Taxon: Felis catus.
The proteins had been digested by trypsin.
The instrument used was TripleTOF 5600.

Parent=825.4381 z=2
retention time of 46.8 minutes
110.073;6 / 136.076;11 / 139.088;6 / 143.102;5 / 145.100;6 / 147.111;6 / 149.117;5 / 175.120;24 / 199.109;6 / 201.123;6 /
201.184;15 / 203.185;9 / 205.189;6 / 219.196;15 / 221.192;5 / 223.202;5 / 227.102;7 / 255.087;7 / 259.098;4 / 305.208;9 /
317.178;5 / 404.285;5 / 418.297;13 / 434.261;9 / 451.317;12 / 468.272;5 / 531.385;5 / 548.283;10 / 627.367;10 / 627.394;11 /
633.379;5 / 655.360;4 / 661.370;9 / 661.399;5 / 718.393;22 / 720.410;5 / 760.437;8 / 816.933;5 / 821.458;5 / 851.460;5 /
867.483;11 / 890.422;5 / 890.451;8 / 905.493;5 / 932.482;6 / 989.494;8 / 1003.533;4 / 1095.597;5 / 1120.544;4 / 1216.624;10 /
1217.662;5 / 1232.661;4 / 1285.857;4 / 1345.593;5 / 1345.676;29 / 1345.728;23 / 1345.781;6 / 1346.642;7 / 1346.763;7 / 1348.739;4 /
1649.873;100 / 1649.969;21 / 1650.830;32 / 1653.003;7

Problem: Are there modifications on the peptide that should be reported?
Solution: Yes, it bears an iTRAQ 8-plex tag on the N-terminus.

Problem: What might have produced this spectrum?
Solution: [+304.2054]-ENIVGDAMEVLR
Posterior probability: 99%
Other contenders: none in contention

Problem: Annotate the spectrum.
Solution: [(175.120, "y1"), (434.261, "b1"), (633.379, "a3"), (661.370, "b3"), (718.393, "y6"), (760.437, "b4"), (816.933, "p-NH3^2"), (890.451, "y8"), (932.482, "b6"), (989.494, "y9"), (1003.533, "b7"), (1216.624, "y11"), (1345.676, "b10-NH3"), (1649.873, "p")]

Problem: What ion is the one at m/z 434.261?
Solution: Ion b1 is the peak at m/z 434.261: the first residue (E), charge 1+.